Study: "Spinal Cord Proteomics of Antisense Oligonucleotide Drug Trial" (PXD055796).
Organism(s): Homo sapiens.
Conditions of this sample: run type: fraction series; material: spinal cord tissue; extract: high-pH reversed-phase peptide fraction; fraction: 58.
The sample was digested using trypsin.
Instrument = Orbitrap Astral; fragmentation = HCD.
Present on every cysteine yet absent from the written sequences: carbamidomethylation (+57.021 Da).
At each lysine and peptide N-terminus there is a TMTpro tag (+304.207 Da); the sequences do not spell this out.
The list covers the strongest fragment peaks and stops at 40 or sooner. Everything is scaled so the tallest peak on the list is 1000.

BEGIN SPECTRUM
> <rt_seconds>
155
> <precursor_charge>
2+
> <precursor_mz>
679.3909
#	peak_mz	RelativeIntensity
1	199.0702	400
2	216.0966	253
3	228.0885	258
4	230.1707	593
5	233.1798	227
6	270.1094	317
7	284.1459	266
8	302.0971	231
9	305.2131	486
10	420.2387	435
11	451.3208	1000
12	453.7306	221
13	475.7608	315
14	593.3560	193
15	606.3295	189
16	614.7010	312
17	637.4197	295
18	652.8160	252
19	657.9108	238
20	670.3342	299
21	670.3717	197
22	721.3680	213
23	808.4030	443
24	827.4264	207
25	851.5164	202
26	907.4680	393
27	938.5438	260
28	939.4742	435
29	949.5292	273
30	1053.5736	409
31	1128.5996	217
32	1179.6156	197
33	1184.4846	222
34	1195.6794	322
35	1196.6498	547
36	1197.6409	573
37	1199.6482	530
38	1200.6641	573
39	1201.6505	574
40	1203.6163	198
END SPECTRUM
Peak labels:
451.3208,y1 +K
637.4197,y3 +SV
851.5164,y5 +VD
938.5438,y6 +S
420.2387,b1 +N(deam)
721.3680,b4 +SVD
808.4030,b5 +S
907.4680,b6 +V
305.2131,whole tag
First choice: N(deam)SVDSVK - near certain
Modifications: deamidation on N1
Molecular formula: C46[13C]14H102N10[15N]4O20
Backbone bonds with an ion: 5 of 6
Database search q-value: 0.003
Protein: BTB/POZ domain-containing protein 8 (BTBD8, Q5XKL5)
Protein's organism: Homo sapiens
Order not fixed by the main ion series: V3-D4